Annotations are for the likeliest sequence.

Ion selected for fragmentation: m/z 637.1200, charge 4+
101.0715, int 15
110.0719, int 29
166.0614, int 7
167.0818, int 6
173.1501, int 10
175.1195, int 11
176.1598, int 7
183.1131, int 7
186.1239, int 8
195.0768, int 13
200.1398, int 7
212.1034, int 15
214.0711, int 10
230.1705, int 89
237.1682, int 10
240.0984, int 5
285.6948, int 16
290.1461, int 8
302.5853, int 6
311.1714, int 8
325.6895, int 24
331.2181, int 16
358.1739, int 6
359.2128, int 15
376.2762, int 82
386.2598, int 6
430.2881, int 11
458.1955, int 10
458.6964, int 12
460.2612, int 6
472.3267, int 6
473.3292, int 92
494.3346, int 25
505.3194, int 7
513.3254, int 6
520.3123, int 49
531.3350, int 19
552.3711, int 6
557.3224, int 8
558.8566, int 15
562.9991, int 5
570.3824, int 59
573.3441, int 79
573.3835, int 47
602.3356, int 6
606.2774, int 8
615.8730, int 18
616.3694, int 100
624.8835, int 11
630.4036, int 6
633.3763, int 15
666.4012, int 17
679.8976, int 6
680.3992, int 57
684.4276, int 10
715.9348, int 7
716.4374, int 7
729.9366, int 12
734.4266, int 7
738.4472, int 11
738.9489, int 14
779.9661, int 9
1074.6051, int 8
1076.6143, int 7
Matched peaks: y1+ (376.2762) | y2+ (473.3292) | y2++ (237.1682) | y3+ (570.3824) | y3++ (285.6948) | y4+ (684.4276) | b1+ (331.2181) | b2+ (430.2881) | b3+ (531.3350) | b4+ (630.4036) | b5++ (494.3346) | b6++ (558.8566) | b7++ (616.3694) | b8++ (680.3992) | b9++ (729.9366) | y3-H2O+ (552.3711) | b3-H2O+ (513.3254) | internal NP (212.1034) | internal K[+229.1629]ED (602.3356) | imm(Q) (101.0715) | intact tag (230.1705)
Putative peptide: [+229.1629]-TVTVK[+229.1629]EDQVM[+15.9949]QQNPPK[+229.1629]
Conf.: fairly confident, 90%
Mods: a TMT 6/10/11-plex tag on the N-terminus, a TMT 6/10/11-plex tag on K5, oxidation on M10 and a TMT 6/10/11-plex tag on K16
Elemental formula: C102[13C]12H192N25[15N]3O34S
Matched intensity: 54%
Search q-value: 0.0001
Protein: Myosin-7 (Myh7, Q91Z83)
Residues: 68-83
Taxon: Mus musculus
Observed mass: 2544.451 Da
Order not shown by the fragments: M10-Q12

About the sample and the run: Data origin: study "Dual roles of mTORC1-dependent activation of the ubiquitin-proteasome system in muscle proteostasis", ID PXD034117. The sample originates from Mus musculus. Digest: trypsin. MS used: Q Exactive HF.